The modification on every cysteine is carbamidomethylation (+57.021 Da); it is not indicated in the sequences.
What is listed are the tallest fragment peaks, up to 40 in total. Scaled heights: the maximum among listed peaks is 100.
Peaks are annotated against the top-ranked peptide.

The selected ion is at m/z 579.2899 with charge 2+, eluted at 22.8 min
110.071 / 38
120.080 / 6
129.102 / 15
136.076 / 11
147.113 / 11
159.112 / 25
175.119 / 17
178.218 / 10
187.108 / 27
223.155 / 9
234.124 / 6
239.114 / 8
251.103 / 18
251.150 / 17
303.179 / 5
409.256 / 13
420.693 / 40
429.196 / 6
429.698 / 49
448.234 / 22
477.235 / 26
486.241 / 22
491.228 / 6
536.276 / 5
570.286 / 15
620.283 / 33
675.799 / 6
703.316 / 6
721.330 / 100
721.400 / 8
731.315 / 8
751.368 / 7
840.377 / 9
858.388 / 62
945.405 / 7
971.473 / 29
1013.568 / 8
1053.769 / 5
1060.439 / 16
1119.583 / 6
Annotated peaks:
- y1 +R, 175.119
- y3 +CL, 448.234
- y5 +GD, 620.283
- y6 +T, 721.330
- y7 +H, 858.388
- y7++, 429.698
- y8 +L, 971.473
- y8++, 486.241
- b2 +SV, 187.108
- y6-H2O, 703.316
- y7-H2O, 840.377
- y7-H2O++, 420.693
- y8-H2O++, 477.235
- a2, 159.112
- precursor-H2O++, 570.286
- int(LH-CO), 223.155
- int(HT), 239.114
- int(LH), 251.150
- H immonium, 110.071
Best match: SVLHTGDCLR
Match confidence: 0.99
Alternative assignments: none close
Molecular formula: C47H80N16O16S | Calculated monoisotopic mass: 1156.5659 Da | Precursor mass error: -0.6 ppm | Intensity explained: 75% | Cleavages seen: 6 of 9 | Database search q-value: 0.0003 | From protein: Two component regulator three Y domain protein (Fjoh_0602, A5FMD2) | Residues: 1609-1618 | Protein's organism: Flavobacterium johnsoniae | Neutral mass: 1156.565 Da | Residues the ladder does not order: S1-V2, G6-D7, C8-L9

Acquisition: Derived from Flavobacterium johnsoniae UW101. Protease used: trypsin. Acquisition was done on Orbitrap Fusion Lumos.